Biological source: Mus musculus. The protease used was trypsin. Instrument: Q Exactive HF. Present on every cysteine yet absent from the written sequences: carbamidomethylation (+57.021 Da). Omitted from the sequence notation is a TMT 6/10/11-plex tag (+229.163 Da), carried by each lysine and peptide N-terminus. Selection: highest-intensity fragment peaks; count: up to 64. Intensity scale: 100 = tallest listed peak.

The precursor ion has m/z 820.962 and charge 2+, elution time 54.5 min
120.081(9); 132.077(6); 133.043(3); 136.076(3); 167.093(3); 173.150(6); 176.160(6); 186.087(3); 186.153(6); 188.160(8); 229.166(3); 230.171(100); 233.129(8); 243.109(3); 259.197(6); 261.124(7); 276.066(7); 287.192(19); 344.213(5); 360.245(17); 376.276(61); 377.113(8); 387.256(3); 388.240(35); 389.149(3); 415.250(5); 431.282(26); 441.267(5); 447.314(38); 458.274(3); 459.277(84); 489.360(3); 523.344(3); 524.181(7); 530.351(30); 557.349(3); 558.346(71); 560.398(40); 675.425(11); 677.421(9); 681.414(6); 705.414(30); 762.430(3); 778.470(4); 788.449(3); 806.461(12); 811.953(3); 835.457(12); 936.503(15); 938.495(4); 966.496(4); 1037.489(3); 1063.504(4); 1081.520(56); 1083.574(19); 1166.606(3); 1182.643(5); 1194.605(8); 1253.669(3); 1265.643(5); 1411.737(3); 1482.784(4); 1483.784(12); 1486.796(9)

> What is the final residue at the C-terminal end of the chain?
It is lysine (K).

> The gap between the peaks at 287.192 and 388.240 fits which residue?
Gap: 101.048 | Match: threonine (T) | Residue mass: 101.048

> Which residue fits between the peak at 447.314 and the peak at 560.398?
With a residue mass of 113.084, leucine or isoleucine (L/I) matches the gap of 113.084.

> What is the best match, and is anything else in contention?
- GTAVFTCDIAK	99%

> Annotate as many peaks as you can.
[(230.171, "whole tag"), (459.277, "b_3"), (558.346, "b_4"), (376.276, "y_1"), (1081.520, "b_8"), (560.398, "y_3"), (447.314, "y_2"), (388.240, "b_2"), (530.351, "a_4"), (705.414, "b_5"), (431.282, "a_3"), (287.192, "b_1"), (1083.574, "y_7"), (360.245, "a_2"), (936.503, "y_6"), (835.457, "y_5"), (806.461, "b_6"), (675.425, "y_4"), (677.421, "a_5"), (120.081, "imm. F"), (377.113, "int TCD"), (1194.605, "b_9"), (524.181, "int FTCD"), (276.066, "int CD"), (259.197, "a_1"), (1265.643, "b_10"), (1182.643, "y_8"), (441.267, "b_3-H2O"), (966.496, "b_7"), (778.470, "a_6"), (1063.504, "b_8-H2O"), (938.495, "a_7"), (788.449, "b_6-H2O"), (1253.669, "y_9"), (389.149, "int CDI"), (133.043, "imm. C(cam)"), (1166.606, "a_9"), (811.953, "precursor-H2O²⁺")]

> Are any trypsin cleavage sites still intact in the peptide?
None present.